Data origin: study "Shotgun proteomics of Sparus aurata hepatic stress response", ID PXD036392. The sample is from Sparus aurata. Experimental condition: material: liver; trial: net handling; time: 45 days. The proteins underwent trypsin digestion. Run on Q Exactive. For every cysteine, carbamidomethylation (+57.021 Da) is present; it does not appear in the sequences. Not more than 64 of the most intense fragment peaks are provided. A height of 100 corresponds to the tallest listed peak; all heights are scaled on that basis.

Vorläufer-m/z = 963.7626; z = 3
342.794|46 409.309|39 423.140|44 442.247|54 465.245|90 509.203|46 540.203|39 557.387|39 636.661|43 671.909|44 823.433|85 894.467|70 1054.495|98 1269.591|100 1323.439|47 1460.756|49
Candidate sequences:
* GVDVCSTVCAVEDDISQCASSALNGFK, probability 0.60
* anything else, probability 0.40
Identified fragments: 465.245 [y4], 823.433 [y8], 894.467 [y9], 1054.495 [y10], 1269.591 [y12]